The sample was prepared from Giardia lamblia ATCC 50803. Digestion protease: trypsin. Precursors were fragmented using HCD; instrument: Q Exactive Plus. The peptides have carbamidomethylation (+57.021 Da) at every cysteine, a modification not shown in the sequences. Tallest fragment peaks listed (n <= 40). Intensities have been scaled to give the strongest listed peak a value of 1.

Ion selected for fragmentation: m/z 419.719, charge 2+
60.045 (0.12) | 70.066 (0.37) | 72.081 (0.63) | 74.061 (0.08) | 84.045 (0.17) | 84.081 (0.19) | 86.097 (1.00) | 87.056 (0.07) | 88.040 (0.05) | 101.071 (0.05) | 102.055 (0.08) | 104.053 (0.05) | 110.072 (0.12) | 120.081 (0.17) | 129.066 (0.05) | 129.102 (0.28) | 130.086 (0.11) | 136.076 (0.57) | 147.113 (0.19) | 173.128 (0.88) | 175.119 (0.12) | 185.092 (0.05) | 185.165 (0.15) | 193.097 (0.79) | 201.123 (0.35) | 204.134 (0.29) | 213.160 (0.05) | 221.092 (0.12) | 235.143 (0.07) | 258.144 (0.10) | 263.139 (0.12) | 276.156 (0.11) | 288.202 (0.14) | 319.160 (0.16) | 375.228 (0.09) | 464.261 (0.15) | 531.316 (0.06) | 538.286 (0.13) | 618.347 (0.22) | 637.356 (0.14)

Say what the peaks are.
y1 +K 147.11
y2 +G 204.13
y3 +D 319.16
y5 +LV 531.32
y6 +S 618.35
b2 +GY 221.09
y1-H2O 129.10
y1-NH3 130.09
a2 193.10
int(SL-CO) 173.13
int(LV-CO) 185.17
int(SL) 201.12
int(LV) 213.16
immonium S 60.05
immonium V 72.08
immonium K-NH3 84.08
immonium L/I 86.10
immonium D 88.04
immonium Y 136.08

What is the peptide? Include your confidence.
#1 GYSLVDGK (99%)

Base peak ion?
The peak at m/z 86.097 comes from immonium L/I, that is, the immonium ion of leucine or isoleucine.

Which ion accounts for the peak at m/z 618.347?
m/z 618.347 is y6: the last 6 residues (SLVDGK), charge 1+.